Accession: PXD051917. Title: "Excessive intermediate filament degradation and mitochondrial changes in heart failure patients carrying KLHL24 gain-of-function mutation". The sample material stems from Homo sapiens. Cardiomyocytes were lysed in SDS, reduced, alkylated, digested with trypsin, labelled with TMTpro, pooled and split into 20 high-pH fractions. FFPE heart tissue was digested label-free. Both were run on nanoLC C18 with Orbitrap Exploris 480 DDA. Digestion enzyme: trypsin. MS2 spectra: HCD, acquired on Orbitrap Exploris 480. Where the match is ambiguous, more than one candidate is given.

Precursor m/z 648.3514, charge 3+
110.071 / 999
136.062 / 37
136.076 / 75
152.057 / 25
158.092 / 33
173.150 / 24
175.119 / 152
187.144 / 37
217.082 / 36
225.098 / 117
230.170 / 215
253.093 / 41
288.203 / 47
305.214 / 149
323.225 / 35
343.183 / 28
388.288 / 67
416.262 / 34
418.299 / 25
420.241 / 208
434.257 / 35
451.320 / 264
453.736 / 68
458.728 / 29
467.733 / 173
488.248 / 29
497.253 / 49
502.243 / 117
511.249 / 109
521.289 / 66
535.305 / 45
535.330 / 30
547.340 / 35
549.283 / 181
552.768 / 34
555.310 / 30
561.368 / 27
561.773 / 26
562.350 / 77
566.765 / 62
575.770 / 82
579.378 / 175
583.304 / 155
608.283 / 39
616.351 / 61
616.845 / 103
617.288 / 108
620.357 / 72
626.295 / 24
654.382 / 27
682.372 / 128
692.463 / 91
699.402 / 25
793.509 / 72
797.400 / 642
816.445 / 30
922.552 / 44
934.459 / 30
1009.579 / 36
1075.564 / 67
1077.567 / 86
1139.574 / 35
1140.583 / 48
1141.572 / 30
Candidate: [TMTpro]-DYVDHSETLQK[TMTpro] (confidence 99%)
Modifications: a TMTpro tag on the N-terminus and a TMTpro tag on K11
Formula: C73[13C]14H137N17[15N]4O28
Theoretical neutral mass: 1942.0293 Da
Precursor error: +1.6 ppm
Intensity explained: 68%
Bond coverage: 10 of 10
Order not fixed by the main ion series: none
Fragment ions: 451.32 -> y1, 579.38 -> y2, 692.46 -> y3, 793.51 -> y4, 922.55 -> y5, 1009.58 -> y6, 420.24 -> b1, 583.30 -> b2, 682.37 -> b3, 797.40 -> b4, 934.46 -> b5, 467.73 -> b5++, 511.25 -> b6++, 575.77 -> b7++, 626.30 -> b8++, 561.37 -> y2-H2O, 562.35 -> y2-NH3, 458.73 -> b5-H2O++, 502.24 -> b6-H2O++, 566.77 -> b7-H2O++, 617.29 -> b8-H2O++, 555.31 -> a2, 654.38 -> a3, 217.08 -> internal SE, 225.10 -> internal HS, 253.09 -> internal DH, 110.07 -> Imm-H, 136.08 -> Imm-Y, 305.21 -> whole tag